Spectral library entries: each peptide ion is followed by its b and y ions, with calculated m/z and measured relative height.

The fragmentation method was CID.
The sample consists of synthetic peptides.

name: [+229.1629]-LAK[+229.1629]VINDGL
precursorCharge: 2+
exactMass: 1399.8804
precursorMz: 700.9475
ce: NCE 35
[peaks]
(606.889,100) <b7++>
(492.355,9) <b5++>
(435.812,7) <b4++>
(549.376,7) <b6++>
(635.400,6) <b8++>
(1058.641,5) <y8+>
(870.618,3) <b4+>
(343.254,2) <b1+>
(771.549,2) <b3+>
(983.702,2) <b5+>
(987.604,2) <y7+>
(414.291,1) <b2+>

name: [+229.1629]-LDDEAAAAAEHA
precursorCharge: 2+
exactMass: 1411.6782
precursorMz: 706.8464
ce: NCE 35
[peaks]
(662.323,100) <b11++>
(1186.579,84) <b10+>
(458.281,40) <b2+>
(986.499,33) <b8+>
(1057.536,32) <b9+>
(573.308,31) <b3+>
(915.462,30) <b7+>
(844.425,26) <b6+>
(773.388,16) <b5+>
(227.114,13) <y2+>
(840.385,13) <y9+>
(427.194,7) <y4+>
(498.231,7) <y5+>
(569.268,6) <y6+>
(640.305,6) <y7+>
(955.412,6) <y10+>
(356.156,5) <y3+>
(343.254,4) <b1+>
(1070.438,3) <y11+>
(320.656,2) <y7++>
(711.342,1) <y8+>

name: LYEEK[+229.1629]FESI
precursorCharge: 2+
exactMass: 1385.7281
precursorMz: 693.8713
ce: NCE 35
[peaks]
(628.324,100) <b8++>
(584.808,95) <b7++>
(892.498,66) <b5+>
(1039.566,39) <b6+>
(1168.609,39) <b7+>
(637.329,38) <y8++>
(555.798,32) <y7++>
(981.545,21) <y6+>
(1110.588,20) <y7+>
(852.503,19) <y5+>
(277.155,18) <b2+>
(520.287,18) <b6++>
(495.245,14) <y4+>
(219.134,11) <y2+>
(446.753,10) <b5++>
(535.240,10) <b4+>
(406.197,7) <b3+>
(348.177,5) <y3+>
(491.276,1) <y6++>

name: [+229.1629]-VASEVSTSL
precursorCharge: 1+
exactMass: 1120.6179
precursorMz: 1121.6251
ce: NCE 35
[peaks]
(715.419,100) <b5+>
(616.350,95) <b4+>
(802.451,62) <b6+>
(990.531,53) <b8+>
(903.498,46) <b7+>
(487.308,16) <b3+>
(400.276,15) <b2+>
(329.239,7) <b1+>
(793.394,1) <y8+>